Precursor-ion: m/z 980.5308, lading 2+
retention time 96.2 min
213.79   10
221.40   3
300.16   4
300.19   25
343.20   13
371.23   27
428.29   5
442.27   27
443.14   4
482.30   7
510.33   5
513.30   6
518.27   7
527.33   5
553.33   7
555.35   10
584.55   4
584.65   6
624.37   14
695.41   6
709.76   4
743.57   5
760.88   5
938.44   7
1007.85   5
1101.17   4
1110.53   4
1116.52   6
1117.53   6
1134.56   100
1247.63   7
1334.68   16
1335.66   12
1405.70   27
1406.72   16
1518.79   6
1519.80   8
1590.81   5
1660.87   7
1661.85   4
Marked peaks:
518.27,y6
938.44,y10
1134.56,y12
1247.63,y13
1334.68,y14
1405.70,y15
1518.79,y16
1660.87,y18
300.19,b2
371.23,b3
442.27,b4
555.35,b5
1117.53,y12-17
695.41,b7-18
343.20,int K(lac)AA
Best match: VK(lac)AAIASIPVGSFEAGASGR, tentative, 40% or other, tentative, 60%
Neutral mass: 1959.047 Da

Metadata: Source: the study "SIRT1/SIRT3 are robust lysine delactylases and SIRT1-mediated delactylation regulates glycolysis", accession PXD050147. The sample was prepared from Homo sapiens. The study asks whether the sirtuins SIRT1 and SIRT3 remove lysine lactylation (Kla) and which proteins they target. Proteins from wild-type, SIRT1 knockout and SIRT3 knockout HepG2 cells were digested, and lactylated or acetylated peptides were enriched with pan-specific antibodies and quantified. The sample: strain: HepG2; material: cells; health: hepatoblastoma; genotype: SIRT1 knockout; extract: lysine lactylation peptide enrichment (pan anti-Kla). The sample was digested using trypsin. Data were collected with HCD fragmentation on Q Exactive HF.